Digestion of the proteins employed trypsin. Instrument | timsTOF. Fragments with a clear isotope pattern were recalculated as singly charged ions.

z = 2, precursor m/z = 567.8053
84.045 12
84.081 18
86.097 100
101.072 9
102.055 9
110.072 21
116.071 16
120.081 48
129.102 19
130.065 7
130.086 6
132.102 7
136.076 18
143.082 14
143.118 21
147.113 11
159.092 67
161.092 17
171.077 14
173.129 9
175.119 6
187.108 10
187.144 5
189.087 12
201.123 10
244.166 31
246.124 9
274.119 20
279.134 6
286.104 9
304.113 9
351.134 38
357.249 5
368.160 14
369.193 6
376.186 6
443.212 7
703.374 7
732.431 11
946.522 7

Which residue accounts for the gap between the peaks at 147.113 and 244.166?
Peak-to-peak difference 97.053; matches proline (P), residue mass 97.053.

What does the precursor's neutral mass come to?
1133.596 Da, where the mass equals 2 times (m/z − 1.00728).

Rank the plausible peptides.
STDVEVFLPK
Probability correct: 0.99

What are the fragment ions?
imm E-18 84.045, imm K-17 84.081, imm L/I 86.097, imm E 102.055, imm F 120.081, y1-18 129.102, y1-17 130.086, y1 147.113, a2 161.092, b2-18 171.077, b2 189.087, y2 244.166, b3-18 286.104, b3 304.113, y3 357.249, internal EVF 376.186, internal DVEV 443.212, y6 732.431, y8 946.522

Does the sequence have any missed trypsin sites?
Count: 0.

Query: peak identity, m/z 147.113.
At m/z 147.113: y1, corresponding to the last residue (K), charge 1+.